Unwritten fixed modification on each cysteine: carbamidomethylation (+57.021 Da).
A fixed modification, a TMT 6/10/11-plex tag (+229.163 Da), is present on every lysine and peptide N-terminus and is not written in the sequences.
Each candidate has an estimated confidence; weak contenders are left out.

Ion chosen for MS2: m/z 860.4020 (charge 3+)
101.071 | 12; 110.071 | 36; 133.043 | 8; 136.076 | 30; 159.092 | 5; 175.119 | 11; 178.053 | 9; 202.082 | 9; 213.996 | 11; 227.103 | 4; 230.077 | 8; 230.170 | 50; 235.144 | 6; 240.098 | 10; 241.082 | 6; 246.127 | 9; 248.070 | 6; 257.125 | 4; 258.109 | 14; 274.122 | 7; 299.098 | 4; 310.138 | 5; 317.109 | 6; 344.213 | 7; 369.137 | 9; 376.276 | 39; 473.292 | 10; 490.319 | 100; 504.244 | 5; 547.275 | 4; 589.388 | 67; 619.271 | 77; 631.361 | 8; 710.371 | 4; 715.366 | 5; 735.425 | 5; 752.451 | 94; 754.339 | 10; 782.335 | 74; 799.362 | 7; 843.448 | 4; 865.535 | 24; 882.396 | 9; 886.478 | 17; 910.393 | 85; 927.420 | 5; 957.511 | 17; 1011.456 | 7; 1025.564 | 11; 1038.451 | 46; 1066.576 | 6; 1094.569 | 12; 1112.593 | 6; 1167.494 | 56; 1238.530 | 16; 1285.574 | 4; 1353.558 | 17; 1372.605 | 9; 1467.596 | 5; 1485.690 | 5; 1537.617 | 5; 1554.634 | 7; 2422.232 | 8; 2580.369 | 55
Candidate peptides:
  NCDYQQEADNSCIYVNK: confident
Formula: C102[13C]8H169N27[15N]2O38S2
Precursor mass error: +0.3 ppm
Cleavages seen: 16 of 16
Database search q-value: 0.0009
Protein: DNA-directed RNA polymerase II subunit RPB9 (POLR2I, P36954)
Position in protein: 41-57
Taxon: Homo sapiens
Neutral mass: 2578.184 Da
Assignments: y(2) = 490.319, y(4) = 752.451, b(5) = 910.393, b(3) = 619.271, b(4) = 782.335, y(3) = 589.388, b(7) = 1167.494, whole tag = 230.170, b(6) = 1038.451, y(1) = 376.276, immonium Y = 136.076, y(5) = 865.535, b(9) = 1353.558, b(8) = 1238.530, internal-QE = 258.109, immonium Q = 101.071, y(6) = 1025.564, internal-QE-H2O = 240.098, y(2)-NH3 = 473.292, a(4) = 754.339, a(5) = 882.396, internal-CI-CO = 246.127, internal-NS = 202.082, immonium C(cam) = 133.043, internal-DN = 230.077, internal-CI = 274.122, b(1) = 344.213, b(11) = 1554.634, internal-DNS = 317.109, internal-SC = 248.070, y(7) = 1112.593, b(2) = 504.244, b(11)-NH3 = 1537.617, b(10) = 1467.596, y(4)-NH3 = 735.425, internal-QQ = 257.125, internal-DNS-H2O = 299.098

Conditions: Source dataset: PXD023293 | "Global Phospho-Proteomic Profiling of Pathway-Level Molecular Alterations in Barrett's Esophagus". Species sampled: Homo sapiens. Experimental condition: material: esophageal biopsy; multiplexed: Barrett's esophagus, paired adjacent normal and non-Barrett's control biopsies. Enzyme used for proteolysis: trypsin. Source instrument: Q Exactive HF-X. Processing: isotope clusters collapsed and converted to charge 1; other peaks left as measured.